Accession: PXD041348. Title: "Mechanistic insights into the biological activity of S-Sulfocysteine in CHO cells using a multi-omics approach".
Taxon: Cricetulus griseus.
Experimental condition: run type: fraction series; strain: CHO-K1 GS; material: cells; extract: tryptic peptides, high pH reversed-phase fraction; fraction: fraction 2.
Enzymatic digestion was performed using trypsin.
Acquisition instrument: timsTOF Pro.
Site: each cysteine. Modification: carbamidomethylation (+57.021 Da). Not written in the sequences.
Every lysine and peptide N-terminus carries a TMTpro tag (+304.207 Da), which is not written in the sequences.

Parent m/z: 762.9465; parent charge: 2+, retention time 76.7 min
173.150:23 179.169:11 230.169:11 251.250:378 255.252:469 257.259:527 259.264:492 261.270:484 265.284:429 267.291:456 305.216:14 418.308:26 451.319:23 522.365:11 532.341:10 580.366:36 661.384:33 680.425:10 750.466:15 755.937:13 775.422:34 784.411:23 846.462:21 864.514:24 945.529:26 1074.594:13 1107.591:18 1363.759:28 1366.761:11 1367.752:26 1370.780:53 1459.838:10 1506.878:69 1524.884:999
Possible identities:
- LNENAVEK | 90%
Elemental formula: C54[13C]14H115N13[15N]4O21 | Theoretical neutral mass: 1523.8805 Da | Precursor mass error: -1.3 ppm | Share of listed intensity explained: 26% | Measured neutral mass: 1523.878 Da | Specificity: one end was not made by the enzyme
Labelled peaks:
ion	m/z
whole tag	305.216
y1	451.319
b2	532.341
y2	580.366
b3	661.384
y4	750.466
b4	775.422
b5	846.462
y5	864.514
b6	945.529
y7	1107.591
prec	1524.884